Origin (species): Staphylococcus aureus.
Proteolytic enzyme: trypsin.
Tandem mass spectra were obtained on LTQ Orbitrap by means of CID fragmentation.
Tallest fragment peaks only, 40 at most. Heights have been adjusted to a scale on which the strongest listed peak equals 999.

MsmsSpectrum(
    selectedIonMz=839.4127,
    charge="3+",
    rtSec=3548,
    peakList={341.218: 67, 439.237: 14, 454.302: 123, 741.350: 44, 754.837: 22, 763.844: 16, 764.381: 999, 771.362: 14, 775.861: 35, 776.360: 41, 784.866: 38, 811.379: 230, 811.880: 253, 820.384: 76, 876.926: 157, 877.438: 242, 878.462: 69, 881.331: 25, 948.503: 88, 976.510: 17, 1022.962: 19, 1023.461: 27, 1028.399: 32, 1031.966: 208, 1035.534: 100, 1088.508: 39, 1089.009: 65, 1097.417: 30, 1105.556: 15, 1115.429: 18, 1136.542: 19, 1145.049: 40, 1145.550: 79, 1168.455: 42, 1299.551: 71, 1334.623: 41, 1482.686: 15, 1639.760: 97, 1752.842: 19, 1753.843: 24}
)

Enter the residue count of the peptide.
It has 21 residues.

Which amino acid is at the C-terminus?
K, lysine.

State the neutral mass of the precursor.
2515.216 Da, where the mass equals 3 times (m/z − 1.00728).

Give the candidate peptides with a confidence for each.
1) NILLPYDFENDFSAIPDYLEK (99%)

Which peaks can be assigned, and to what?
341.218 b3, 439.237 y7^2+, 454.302 b4, 764.381 y6, 948.503 y8, 976.510 b8, 1022.962 y17-18^2+, 1023.461 y17-17^2+, 1031.966 y17^2+, 1035.534 y9, 1088.508 y18^2+, 1089.009 y18^2+ isotope, 1105.556 b9, 1136.542 y19-17^2+, 1145.049 y19^2+, 1145.550 y19^2+ isotope, 1334.623 b11, 1639.760 b14, 1752.842 b15, 1753.843 b15 isotope

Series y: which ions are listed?
y6, y7, y8, y9, y17, y18 and y19.

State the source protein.
Universal stress protein (W8EDJ9), residues 4 to 24; number of other genes with the same peptide: 2.